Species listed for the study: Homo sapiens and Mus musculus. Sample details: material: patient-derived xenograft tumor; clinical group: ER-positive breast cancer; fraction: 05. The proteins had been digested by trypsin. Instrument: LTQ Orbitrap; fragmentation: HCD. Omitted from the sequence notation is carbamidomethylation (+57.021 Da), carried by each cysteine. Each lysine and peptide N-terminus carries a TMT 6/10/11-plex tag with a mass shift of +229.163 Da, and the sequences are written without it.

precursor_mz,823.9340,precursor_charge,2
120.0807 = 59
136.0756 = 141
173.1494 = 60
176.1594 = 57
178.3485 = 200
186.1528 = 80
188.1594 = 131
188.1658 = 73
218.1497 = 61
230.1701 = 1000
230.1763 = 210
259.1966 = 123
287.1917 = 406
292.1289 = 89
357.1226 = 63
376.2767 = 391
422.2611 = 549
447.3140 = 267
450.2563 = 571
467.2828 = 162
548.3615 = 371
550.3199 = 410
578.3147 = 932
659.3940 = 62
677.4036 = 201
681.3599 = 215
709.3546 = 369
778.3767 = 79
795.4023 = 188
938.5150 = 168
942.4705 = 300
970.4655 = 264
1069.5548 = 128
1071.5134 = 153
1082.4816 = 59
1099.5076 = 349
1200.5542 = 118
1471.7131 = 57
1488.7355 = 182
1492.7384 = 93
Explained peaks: 376.2767 is y1 | 447.3140 is y2 | 548.3615 is y3 | 677.4036 is y4 | 938.5150 is y6 | 1069.5548 is y7 | 287.1917 is b1 | 450.2563 is b2 | 578.3147 is b3 | 709.3546 is b4 | 970.4655 is b6 | 1099.5076 is b7 | 1200.5542 is b8 | 659.3940 is y4-H2O | 1082.4816 is b7-NH3 | 259.1966 is a1 | 422.2611 is a2 | 550.3199 is a3 | 681.3599 is a4 | 942.4705 is a6 | 1071.5134 is a7 | 292.1289 is internal YQ | 120.0807 is Imm-F | 136.0756 is Imm-Y | 230.1701 is intact tag
Sequence: GYQMNFETAK (very strong)
Formula: C68[13C]8H117N15[15N]2O21S; Protein match: Non-selective voltage-gated ion channel VDAC1 (VDAC1, P21796); Protein positions: 152-161; Organism: Homo sapiens; Termini: one end was not made by the enzyme